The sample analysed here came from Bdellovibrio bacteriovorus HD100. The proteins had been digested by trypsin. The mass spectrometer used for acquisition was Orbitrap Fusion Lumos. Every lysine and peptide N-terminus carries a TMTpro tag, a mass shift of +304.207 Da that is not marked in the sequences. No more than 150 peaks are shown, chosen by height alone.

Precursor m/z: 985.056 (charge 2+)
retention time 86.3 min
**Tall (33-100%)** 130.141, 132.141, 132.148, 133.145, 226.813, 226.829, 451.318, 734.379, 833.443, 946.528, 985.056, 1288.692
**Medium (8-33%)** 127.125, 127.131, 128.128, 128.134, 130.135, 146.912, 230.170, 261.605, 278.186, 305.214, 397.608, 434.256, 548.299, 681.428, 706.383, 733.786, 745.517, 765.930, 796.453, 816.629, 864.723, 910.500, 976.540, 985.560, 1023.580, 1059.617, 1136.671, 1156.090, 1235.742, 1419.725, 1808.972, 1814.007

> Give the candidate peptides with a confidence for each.
ENWVLLNDMVK - confident

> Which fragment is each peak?
127.13	tag reporter
127.13	tag reporter
128.13	tag reporter
128.13	tag reporter
130.14	tag reporter
130.14	tag reporter
132.14	tag reporter
132.15	tag reporter
133.15	tag reporter
305.21	tag ion
434.26	b1
451.32	y1
548.30	b2
681.43	y3
706.38	a3
734.38	b3
796.45	y4
833.44	b4
910.50	y5
946.53	b5
976.54	p-NH3^2+
985.06	p^2+
985.56	p^2+ 13C
1023.58	y6
1059.62	b6
1136.67	y7
1235.74	y8
1288.69	b8
1419.73	b9

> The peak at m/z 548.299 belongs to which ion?
The peak at m/z 548.299 belongs to b2, i.e. the first 2 residues (EN), charge 1+.